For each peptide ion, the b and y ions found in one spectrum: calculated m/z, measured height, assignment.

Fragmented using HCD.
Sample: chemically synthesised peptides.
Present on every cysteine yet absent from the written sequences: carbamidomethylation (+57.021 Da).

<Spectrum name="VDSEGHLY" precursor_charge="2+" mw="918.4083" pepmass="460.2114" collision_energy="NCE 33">
<mz>182.081 215.103 295.165 302.135 313.132 432.224 489.246 618.288 625.258 705.320 820.347</mz>
<intensity>0.380 0.950 0.080 0.040 0.040 0.350 0.410 0.150 0.060 0.820 1.000</intensity>
<ion>"y1+" "b2+" "y2+" "b3+" "b6++" "y3+" "y4+" "y5+" "b6+" "y6+" "y7+"</ion>
</Spectrum>

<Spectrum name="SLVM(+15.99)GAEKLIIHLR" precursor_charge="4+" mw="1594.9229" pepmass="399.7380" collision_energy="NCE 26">
<mz>175.119 201.123 213.135 269.677 288.203 300.192 326.219 382.761 383.908 425.262 432.920 446.808 465.943 503.638 511.329 538.346 546.848 575.359 648.876 651.430 698.411 764.514 892.609 1021.652</mz>
<intensity>0.060 0.240 0.070 0.090 0.100 0.020 0.050 0.070 0.050 0.350 0.350 0.070 0.750 0.030 0.060 0.470 0.060 1.000 0.650 0.290 0.030 0.180 0.040 0.020</intensity>
<ion>"y1+" "b2+" "y3++" "y4++" "y2+" "b3+" "y5++" "y6++" "y10+++" "y3+" "y11+++" "y7++" "y12+++" "y13+++" "y8++" "y4+" "y9++" "y10++" "y11++" "y5+" "y12++" "y6+" "y7+" "y8+"</ion>
</Spectrum>

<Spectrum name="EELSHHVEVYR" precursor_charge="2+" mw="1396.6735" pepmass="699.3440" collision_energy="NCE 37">
<mz>175.119 259.092 338.182 401.714 437.251 470.243 513.759 566.293 570.301 665.362 733.326 802.421 939.480 1026.512 1139.596</mz>
<intensity>0.280 0.330 0.120 0.290 0.210 0.210 0.090 0.290 0.100 0.510 0.060 1.000 0.240 0.290 0.090</intensity>
<ion>"y1+" "b2+" "y2+" "y6++" "y3+" "y7++" "y8++" "y4+" "y9++" "y5+" "b6+" "y6+" "y7+" "y8+" "y9+"</ion>
</Spectrum>

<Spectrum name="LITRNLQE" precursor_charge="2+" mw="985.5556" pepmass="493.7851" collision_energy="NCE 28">
<mz>148.060 227.175 276.119 299.687 328.223 356.229 420.259 484.324 598.367 659.347 711.451 760.395 839.510 873.479</mz>
<intensity>0.170 0.230 0.050 0.020 0.020 0.030 0.010 0.030 0.110 0.050 0.300 1.000 0.210 0.140</intensity>
<ion>"y1+" "b2+" "y2+" "b5++" "b3+" "b6++" "b7++" "b4+" "b5+" "y5+" "b6+" "y6+" "b7+" "y7+"</ion>
</Spectrum>

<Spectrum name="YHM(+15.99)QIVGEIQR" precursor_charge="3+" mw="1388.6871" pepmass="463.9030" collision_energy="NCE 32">
<mz>175.119 288.615 301.130 303.178 345.157 416.262 448.165 545.304 576.224 602.326 689.308 701.394</mz>
<intensity>0.110 0.060 0.130 0.070 0.010 0.180 0.110 0.080 0.370 1.000 0.180 0.290</intensity>
<ion>"y1+" "b4++" "b2+" "y2+" "b5++" "y3+" "b3+" "y4+" "b4+" "y5+" "b5+" "y6+"</ion>
</Spectrum>

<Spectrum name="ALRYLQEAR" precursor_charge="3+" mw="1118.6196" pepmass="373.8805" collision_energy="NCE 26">
<mz>171.118 175.119 185.128 246.156 252.132 252.650 309.192 341.230 373.221 375.199 468.257 503.257 504.293 524.799 616.341 617.377 745.436 779.405</mz>
<intensity>0.020 0.290 0.090 0.830 0.020 0.010 0.050 0.290 0.020 1.000 0.990 0.740 0.400 0.770 0.070 0.400 0.060 0.050</intensity>
<ion>"b3++" "y1+" "b2+" "y2+" "y4++" "b4++" "b5++" "b3+" "b6++" "y3+" "y7++" "y4+" "b4+" "y8++" "y5+" "b5+" "b6+" "y6+"</ion>
</Spectrum>